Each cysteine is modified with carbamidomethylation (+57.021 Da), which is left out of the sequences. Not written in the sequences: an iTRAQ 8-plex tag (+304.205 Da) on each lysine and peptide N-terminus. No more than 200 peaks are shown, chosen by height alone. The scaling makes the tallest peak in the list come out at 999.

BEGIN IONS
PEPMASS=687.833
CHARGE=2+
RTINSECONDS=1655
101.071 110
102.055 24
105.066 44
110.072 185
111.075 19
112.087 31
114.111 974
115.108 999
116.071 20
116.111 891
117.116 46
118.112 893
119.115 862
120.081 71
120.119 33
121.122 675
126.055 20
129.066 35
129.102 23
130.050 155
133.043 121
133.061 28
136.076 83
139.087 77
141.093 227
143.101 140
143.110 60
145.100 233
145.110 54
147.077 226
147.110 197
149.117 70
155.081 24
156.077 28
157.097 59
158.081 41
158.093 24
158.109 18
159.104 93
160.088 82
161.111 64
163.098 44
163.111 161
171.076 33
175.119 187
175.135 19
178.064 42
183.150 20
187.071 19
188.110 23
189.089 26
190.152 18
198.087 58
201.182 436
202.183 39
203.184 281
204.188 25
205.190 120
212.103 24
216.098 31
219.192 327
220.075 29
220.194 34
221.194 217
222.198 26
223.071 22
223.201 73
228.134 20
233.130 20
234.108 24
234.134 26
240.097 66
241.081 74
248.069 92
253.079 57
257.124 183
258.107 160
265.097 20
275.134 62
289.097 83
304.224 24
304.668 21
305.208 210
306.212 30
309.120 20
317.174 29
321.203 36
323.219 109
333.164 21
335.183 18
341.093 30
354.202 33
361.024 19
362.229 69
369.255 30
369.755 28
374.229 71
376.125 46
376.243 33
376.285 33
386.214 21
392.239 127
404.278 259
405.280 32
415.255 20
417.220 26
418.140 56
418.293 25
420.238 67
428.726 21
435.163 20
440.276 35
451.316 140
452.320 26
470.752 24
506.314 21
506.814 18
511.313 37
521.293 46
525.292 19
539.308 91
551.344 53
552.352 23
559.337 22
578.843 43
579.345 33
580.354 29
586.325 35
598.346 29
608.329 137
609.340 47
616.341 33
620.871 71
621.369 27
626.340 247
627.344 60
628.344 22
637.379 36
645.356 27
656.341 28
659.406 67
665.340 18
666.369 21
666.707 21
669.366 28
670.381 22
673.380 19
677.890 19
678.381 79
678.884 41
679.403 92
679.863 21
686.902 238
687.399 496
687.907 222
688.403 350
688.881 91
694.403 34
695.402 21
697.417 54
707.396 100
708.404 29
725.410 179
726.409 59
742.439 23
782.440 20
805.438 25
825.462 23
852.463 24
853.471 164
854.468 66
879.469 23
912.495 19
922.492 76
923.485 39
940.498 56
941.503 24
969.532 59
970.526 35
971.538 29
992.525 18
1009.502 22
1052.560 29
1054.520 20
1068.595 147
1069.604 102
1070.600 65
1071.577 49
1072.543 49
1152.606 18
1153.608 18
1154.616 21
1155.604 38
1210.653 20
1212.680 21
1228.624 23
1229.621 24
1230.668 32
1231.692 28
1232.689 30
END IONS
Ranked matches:
* SFSVQSCQQ	0.99
Mods: only the fixed ones
Share of listed intensity explained: 45%
Taxon: Penaeus vannamei
Measured neutral mass: 1373.651 Da
Cleavage: one end was not made by the enzyme
Order not fixed by the main ion series: none
Identified fragments: reporter ion (115.11), reporter ion (114.11), reporter ion (118.11), reporter ion (116.11), reporter ion (119.12), reporter ion (121.12), b3 (626.34), y1 (147.08), y2-H2O (257.12), b4 (725.41), b5 (853.47), y2-NH3 (258.11), y1-NH3 (130.05), b3-H2O (608.33), b1 (392.24), C(cam) immonium (133.04), Q immonium (101.07), b4-H2O (707.40), b2 (539.31), b6-H2O (922.49), b5 isotope (854.47), y2 (275.13), b3 isotope (627.34), b4 isotope (726.41), b6 (940.50), y3-NH3 (418.14), a4 (697.42), reporter ion (117.12), int. QSC (376.13), b2-H2O (521.29), b6-NH3 (923.49), a2 (511.31), y1-H2O (129.07), reporter ion (120.12), a3 (598.35), b4-H2O isotope (708.40), b6 isotope (941.50), b3 2nd isotope (628.34), y3 (435.16)

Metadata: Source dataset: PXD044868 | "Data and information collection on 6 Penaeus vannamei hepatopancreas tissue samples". Sample: Penaeus vannamei. Experimental condition: material: hepatopancreas; treatment: white spot syndrome virus infection; time: 12 h post infection. Protease used: trypsin. What were the spectra measured on? Q Exactive HF.